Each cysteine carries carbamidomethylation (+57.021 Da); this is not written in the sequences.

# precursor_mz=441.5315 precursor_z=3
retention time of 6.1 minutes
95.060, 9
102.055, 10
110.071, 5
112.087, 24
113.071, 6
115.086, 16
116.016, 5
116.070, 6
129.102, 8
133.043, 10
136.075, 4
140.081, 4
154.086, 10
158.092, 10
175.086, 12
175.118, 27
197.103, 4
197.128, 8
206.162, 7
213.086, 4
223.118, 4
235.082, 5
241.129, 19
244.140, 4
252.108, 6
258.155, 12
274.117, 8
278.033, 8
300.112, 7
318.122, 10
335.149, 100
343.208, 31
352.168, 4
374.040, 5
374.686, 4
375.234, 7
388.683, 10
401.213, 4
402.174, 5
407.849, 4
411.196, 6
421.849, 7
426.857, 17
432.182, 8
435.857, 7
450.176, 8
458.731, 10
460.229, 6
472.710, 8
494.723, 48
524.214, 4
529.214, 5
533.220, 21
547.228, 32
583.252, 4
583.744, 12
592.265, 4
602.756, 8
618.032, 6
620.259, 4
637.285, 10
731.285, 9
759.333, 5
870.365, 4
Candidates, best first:
1) TRW[Oxidation]CRPDCR	0.90
Chemical formula: C52H83N21O16S2
Intensity explained: 57%
Bond coverage: 8 of 8
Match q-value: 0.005
Order not fixed by the main ion series: none
Annotation:
95.060, 9 ?
102.055, 10 ?
110.071, 5 ?
112.087, 24 immonium R-NH3
113.071, 6 ?
115.086, 16 ?
116.016, 5 ?
116.070, 6 ?
129.102, 8 ?
133.043, 10 immonium C(cam)
136.075, 4 ?
140.081, 4 ?
154.086, 10 ?
158.092, 10 y1-NH3
175.086, 12 ?
175.118, 27 y1
197.103, 4 ?
197.128, 8 ?
206.162, 7 ?
213.086, 4 internal PD
223.118, 4 ?
235.082, 5 ?
241.129, 19 b2-NH3
244.140, 4 ?
252.108, 6 ?
258.155, 12 b2
274.117, 8 y4 2+
278.033, 8 ?
300.112, 7 ?
318.122, 10 y2-NH3
335.149, 100 y2
343.208, 31 ?
352.168, 4 y5 2+
374.040, 5 ?
374.686, 4 ?
375.234, 7 ?
388.683, 10 b5 2+
401.213, 4 ?
402.174, 5 ?
407.849, 4 y8 3+
411.196, 6 ?
421.849, 7 ?
426.857, 17 ?
432.182, 8 y6 2+
435.857, 7 precursor-NH3 3+
450.176, 8 y3
458.731, 10 ?
460.229, 6 b3
472.710, 8 ?
494.723, 48 b7 2+
524.214, 4 y7-H2O 2+
529.214, 5 y4-H2O
533.220, 21 y7 2+
547.228, 32 y4
583.252, 4 ?
583.744, 12 ?
592.265, 4 a4
602.756, 8 y8-NH3 2+
618.032, 6 ?
620.259, 4 b4
637.285, 10 ?
731.285, 9 ?
759.333, 5 b5-NH3
870.365, 4 ?

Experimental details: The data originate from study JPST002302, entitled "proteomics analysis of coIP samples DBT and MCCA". The biological source of the sample is Mus musculus. Conditions of this sample: genotype: wild type; treatment: anti-MCCA antibody pull-down. Enzyme: trypsin. Acquisition: HCD on Q Exactive.